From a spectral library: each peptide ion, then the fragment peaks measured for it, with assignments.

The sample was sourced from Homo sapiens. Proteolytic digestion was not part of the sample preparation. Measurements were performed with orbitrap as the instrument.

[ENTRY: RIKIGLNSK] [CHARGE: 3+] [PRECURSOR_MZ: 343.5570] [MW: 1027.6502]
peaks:
120.08, 5
123.04, 8
123.08, 4
129.10, 100 (y1-H2O)
130.09, 18 (y1-NH3)
136.08, 16
147.11, 18 (y1)
169.09, 5
171.11, 6
181.09, 12
183.06, 29
183.15, 4
187.14, 13
197.08, 5
199.10, 4
209.08, 16
211.06, 7
211.09, 18
215.14, 4
225.17, 8
234.15, 38 (y2)
253.17, 4 (b2-NH3)
255.12, 11
256.19, 5 (b4^2+)
261.11, 3
263.20, 3
269.14, 5
270.19, 16 (b2)
277.14, 6
279.12, 3
283.15, 11
285.23, 6
287.22, 7
311.21, 10
313.21, 9
313.24, 11
325.13, 3
326.20, 4
331.16, 5 (y3-NH3)
341.23, 34
347.23, 8
348.19, 8 (y3)
361.03, 15
361.21, 3
375.77, 3
378.20, 3
381.26, 4 (b3-NH3)
397.19, 1
398.29, 25 (b3)
398.77, 1
402.21, 2
409.29, 3
412.26, 2
414.25, 1
417.22, 2
426.28, 2
426.32, 38
430.27, 3
431.26, 12
437.29, 2
440.30, 4
448.28, 12
454.32, 22
461.27, 2 (y4)
471.34, 12
475.25, 3
483.38, 18 (a4)
493.36, 8 (b4-H2O)
499.26, 1
500.29, 1 (y5-H2O)
501.27, 2 (y5-NH3)
511.37, 2 (b4)
513.31, 1
518.30, 20 (y5)
525.39, 2
537.33, 1
558.37, 1
565.32, 1
565.38, 2
568.39, 3 (b5)
576.37, 4
582.41, 17
584.35, 1
624.36, 3
652.36, 3
653.48, 14 (a6)
655.47, 1
665.45, 2
670.36, 2
681.48, 1 (b6)
683.46, 2
689.46, 1
707.46, 1
746.40, 4
746.48, 1
752.48, 2
795.52, 1 (b7)
816.40, 2
833.43, 14
900.57, 4
Estimated confidence: high, 99%